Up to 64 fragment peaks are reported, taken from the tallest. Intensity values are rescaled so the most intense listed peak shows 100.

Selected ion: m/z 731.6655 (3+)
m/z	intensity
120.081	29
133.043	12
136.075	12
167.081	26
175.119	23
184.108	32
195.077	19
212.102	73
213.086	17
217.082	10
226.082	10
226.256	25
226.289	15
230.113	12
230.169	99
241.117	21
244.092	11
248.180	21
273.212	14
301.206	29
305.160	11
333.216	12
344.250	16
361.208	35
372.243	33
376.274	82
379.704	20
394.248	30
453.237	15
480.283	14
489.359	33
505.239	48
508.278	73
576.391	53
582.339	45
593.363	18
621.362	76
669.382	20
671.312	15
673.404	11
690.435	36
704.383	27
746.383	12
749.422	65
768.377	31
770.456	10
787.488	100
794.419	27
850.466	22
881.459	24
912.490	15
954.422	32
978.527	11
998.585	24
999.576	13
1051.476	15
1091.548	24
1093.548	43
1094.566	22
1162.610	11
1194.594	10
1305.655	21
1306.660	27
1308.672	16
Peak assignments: 175.119 = y1 +R | 671.312 = y5 | 954.422 = y8 +PAD | 1051.476 = y9 +P | 768.377 = b4 | 704.383 = b4-CH4SO | 120.081 = imm(F) | 136.075 = imm(Y) | 230.169 = whole tag
Call: (tmt)-M(ox)LYDMENPPADEYFGR (prob. 65%) or (tmt)-MLYDM(ox)ENPPADEYFGR (prob. 25%)
The fragments leave the site open.
Observed mass: 2191.975 Da

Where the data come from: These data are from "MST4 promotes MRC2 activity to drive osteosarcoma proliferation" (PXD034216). Source organism: Homo sapiens. The study examines how the kinase MST4 drives osteosarcoma cell proliferation. SaOS-2 osteosarcoma cells overexpressing MST4 were compared with empty-vector control cells (three dish replicates each) by TMT-labelled quantitative proteomics, with follow-up PRM validation and siRNA knockdown of candidate proteins. The sample: strain: SaOS-2; material: osteosarcoma cells; tmt mix: MST4 overexpression and empty vector control, three replicates each. The protease used was trypsin. The instrument in this experiment was Orbitrap Fusion; ions were fragmented by HCD.